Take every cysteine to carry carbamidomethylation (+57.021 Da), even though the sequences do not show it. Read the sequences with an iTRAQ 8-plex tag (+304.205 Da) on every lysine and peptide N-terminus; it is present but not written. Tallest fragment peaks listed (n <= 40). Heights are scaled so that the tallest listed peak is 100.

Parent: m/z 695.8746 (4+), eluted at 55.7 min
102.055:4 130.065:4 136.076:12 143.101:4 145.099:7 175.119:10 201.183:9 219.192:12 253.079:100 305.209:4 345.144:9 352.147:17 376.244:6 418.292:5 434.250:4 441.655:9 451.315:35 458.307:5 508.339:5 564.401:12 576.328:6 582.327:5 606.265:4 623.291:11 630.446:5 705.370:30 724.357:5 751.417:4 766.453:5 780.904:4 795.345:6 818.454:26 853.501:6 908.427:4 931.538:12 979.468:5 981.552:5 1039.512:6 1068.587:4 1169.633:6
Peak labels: 451.315 is y1 +K, 564.401 is y2 +L, 766.453 is y4 +SD, 853.501 is y5 +S, 981.552 is y7 +GA, 1068.587 is y8 +S, 1169.633 is y9 +T, 376.244 is b1 +A, 576.328 is b3 +AE, 705.370 is b4 +E, 818.454 is b5 +L, 931.538 is b6 +I, 102.055 is imm. E
Call: AAEELIFGTDFITSGASSDLK (confidence 99%)
Formula: C110[13C]14H198N28[15N]2O41
Calculated monoisotopic mass: 2779.4741 Da
Precursor mass error: -1.7 ppm
Species: Penaeus vannamei
Precursor neutral mass: 2779.469 Da
Residues whose order the peaks leave open: A2-E3, F7-I12, G15-A16, S18-D19

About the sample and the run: The specimen is from Penaeus vannamei. The sample: material: hepatopancreas; treatment: white spot syndrome virus infection; time: 12 h post infection. The proteins had been digested by trypsin. Instrument of acquisition: Q Exactive HF.